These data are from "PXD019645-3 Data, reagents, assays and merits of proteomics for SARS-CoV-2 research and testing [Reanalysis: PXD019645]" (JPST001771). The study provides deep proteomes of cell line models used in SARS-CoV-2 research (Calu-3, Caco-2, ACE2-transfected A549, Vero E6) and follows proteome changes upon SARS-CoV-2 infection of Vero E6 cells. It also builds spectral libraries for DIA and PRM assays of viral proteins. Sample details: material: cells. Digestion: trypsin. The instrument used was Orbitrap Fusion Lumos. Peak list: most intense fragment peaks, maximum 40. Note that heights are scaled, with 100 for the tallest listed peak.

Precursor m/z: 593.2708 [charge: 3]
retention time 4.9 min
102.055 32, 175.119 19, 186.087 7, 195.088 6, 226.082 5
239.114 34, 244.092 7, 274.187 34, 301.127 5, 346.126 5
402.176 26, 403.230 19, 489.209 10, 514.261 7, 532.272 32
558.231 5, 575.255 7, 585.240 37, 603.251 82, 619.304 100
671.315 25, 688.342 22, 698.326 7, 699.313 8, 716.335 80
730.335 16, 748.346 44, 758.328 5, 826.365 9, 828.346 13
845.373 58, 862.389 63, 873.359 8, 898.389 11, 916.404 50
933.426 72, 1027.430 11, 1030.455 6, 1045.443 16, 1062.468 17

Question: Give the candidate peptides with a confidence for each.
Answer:
1. THYSNIEANESEEVR: confident

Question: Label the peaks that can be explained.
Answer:
- y1, 175.119
- y2, 274.187
- y3, 403.230
- y4, 532.272
- y5, 619.304
- y6, 748.346
- y7, 862.389
- y8, 933.426
- y9, 1062.468
- b2, 239.114
- b3, 402.176
- b4, 489.209
- b5, 603.251
- b6, 716.335
- b7, 845.373
- b9, 1030.455
- y4-H2O, 514.261
- y6-H2O, 730.335
- y9-NH3, 1045.443
- b5-H2O, 585.240
- b6-H2O, 698.326
- b6-NH3, 699.313
- b7-NH3, 828.346
- a5, 575.255
- a6, 688.342
- internal AN, 186.087
- internal NE-H2O, 226.082
- internal NE, 244.092
- internal HY, 301.127
- internal ESE, 346.126
- imm. E, 102.055

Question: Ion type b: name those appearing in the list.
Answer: b2, b3, b4, b5, b6, b7 and b9.

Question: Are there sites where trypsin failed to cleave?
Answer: Zero missed sites.